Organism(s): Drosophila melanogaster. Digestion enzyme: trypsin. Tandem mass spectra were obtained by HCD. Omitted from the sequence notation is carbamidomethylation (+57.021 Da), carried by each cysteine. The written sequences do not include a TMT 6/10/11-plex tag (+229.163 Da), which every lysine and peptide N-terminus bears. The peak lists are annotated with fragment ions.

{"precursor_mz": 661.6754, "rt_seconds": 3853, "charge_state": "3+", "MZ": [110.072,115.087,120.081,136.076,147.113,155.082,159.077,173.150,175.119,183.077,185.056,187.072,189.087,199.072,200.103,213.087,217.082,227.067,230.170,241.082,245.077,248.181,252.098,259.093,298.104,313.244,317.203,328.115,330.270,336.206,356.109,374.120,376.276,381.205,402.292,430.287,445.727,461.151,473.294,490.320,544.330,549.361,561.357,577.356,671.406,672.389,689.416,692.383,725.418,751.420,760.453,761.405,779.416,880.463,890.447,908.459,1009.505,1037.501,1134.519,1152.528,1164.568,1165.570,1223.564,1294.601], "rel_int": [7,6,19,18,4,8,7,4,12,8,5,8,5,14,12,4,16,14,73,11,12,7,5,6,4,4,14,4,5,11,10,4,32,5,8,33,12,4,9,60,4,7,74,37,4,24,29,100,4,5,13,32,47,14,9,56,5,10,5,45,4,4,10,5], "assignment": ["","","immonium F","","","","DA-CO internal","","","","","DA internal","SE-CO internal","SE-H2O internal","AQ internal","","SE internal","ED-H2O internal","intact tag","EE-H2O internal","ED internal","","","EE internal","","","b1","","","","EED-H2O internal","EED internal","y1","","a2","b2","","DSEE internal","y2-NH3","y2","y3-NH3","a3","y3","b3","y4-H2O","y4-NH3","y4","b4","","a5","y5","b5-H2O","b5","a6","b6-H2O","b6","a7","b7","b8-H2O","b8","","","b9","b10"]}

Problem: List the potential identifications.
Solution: {"SLFDSEEDAAQANK": "99%"}